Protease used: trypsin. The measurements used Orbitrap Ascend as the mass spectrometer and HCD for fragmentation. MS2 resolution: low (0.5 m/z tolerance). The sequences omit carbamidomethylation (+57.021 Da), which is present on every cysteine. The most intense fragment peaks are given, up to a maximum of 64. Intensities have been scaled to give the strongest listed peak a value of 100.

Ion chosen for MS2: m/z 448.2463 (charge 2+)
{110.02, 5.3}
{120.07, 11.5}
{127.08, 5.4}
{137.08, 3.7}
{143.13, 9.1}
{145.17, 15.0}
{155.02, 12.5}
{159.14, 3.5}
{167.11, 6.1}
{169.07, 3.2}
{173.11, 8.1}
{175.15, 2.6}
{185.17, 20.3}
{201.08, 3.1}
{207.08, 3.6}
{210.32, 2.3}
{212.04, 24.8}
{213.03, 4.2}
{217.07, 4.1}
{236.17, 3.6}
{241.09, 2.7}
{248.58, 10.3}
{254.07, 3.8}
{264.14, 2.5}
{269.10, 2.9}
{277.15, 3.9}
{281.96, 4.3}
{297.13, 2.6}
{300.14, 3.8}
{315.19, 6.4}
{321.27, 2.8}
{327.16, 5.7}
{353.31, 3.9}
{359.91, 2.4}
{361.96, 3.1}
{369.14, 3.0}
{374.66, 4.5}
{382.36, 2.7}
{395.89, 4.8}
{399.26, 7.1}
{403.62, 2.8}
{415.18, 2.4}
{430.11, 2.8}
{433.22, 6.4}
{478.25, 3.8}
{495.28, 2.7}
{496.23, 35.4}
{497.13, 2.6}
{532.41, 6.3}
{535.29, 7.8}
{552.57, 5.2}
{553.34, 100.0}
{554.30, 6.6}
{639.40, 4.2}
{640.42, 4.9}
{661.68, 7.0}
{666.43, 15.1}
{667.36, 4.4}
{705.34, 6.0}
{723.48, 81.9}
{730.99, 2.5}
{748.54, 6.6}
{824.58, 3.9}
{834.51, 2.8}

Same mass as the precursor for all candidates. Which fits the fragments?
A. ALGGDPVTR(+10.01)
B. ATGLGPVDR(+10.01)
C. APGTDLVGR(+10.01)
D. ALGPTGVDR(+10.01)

Option B: ATGLGPVDR(+10.01).

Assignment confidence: 99%
Fragment matches:
a2 145.17
b2-H2O 155.02
y1-H2O 167.11
b2 173.11
y1 185.17
b3-H2O 212.04
y4++ 248.58
y2 300.14
a4 315.19
y3 399.26
y4 496.23
y4 13C 497.13
y5-H2O 535.29
y5 553.34
y5 13C 554.30
y6 666.43
y6 13C 667.36
y7 723.48
y8 824.58